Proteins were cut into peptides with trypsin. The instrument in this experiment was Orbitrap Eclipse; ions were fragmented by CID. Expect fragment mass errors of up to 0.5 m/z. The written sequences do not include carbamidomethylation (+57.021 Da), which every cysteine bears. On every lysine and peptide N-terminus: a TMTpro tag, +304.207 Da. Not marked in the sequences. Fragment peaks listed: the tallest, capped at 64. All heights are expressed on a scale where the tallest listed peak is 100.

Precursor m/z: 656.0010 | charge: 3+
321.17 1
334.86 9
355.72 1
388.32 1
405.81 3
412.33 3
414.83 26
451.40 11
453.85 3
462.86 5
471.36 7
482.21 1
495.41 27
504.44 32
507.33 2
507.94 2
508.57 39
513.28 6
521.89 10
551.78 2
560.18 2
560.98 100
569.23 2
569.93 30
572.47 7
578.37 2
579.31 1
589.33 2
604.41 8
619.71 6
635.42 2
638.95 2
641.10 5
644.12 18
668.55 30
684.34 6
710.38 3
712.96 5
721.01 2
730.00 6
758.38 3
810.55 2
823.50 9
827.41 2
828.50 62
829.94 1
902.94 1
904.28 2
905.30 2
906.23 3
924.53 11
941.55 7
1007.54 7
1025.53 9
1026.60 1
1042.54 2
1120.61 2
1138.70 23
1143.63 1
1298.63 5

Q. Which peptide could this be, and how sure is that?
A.
  NCMLTTLCCGK	0.99

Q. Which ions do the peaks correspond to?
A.
b(7)-H2O 2+ 560.98
y(4) 828.50
y(2) 508.57
b(6)-H2O 2+ 504.44
y(3) 668.55
b(7) 2+ 569.93
y(4) 2+ 414.83
b(7) 1138.70
y(1) 451.40
b(5) 924.53
y(6) 2+ 521.89
b(4) 823.50
b(6) 1025.53
y(3) 2+ 334.86
y(5) 2+ 471.36
y(5) 941.55
b(6)-H2O 1007.54
y(7) 2+ 572.47
b(9) 2+ 730.00
b(8)-H2O 2+ 641.10
b(8) 1298.63
b(10) 2+ 758.38
b(5)-H2O 2+ 453.85
b(3) 710.38
y(6) 1042.54
y(7) 1143.63
b(6) 13C 1026.60

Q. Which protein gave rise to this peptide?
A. Rhodopsin (Rho, P15409), residues 315 to 325.

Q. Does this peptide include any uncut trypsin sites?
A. No missed cleavages.